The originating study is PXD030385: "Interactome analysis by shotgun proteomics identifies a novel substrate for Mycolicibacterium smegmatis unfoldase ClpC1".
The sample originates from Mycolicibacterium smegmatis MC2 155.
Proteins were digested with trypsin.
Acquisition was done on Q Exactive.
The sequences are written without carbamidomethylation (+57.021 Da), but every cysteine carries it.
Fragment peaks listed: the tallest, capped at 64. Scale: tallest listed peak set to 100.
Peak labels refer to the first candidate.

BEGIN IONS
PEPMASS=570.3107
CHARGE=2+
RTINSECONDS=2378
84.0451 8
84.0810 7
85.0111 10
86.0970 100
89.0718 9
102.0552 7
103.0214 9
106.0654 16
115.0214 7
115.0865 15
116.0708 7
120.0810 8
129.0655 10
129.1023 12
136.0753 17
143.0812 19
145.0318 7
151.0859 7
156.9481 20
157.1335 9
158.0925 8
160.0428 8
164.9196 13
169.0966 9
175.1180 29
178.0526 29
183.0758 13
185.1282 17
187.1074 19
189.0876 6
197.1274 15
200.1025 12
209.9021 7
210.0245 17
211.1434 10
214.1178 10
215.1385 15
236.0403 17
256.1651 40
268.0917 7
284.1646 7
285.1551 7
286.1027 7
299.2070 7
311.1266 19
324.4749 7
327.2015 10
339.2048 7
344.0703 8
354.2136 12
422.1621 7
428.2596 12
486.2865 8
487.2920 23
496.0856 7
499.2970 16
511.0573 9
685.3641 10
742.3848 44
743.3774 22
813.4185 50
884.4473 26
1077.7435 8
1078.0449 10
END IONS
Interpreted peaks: y1 +R = 175.1180, y4 +GPV = 428.2596, y5 +A = 499.2970, y7 +GE = 685.3641, y8 +G = 742.3848, y9 +A = 813.4185, y10 +A = 884.4473, b2 +AA = 143.0812, b3 +L = 256.1651, b4 +A = 327.2015, y1-17 = 158.0925, y3-17 = 354.2136, a2 = 115.0865, a4 = 299.2070, int. AG = 129.0655, int. AL-28 = 157.1335, int. AL = 185.1282, int. PV = 197.1274, int. AAG = 200.1025, immonium E-18 = 84.0451, immonium L/I = 86.0970, immonium E = 102.0552
Likeliest peptide: AALAAGGEAGPVR
ID confidence: confident
Mods: none; Monoisotopic mass: 1138.6095 Da; Precursor mass error: -2.3 ppm; Explained intensity: 50%; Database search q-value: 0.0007; Measured neutral mass: 1138.607 Da; Residues whose order the peaks leave open: G7-E8, G10-V12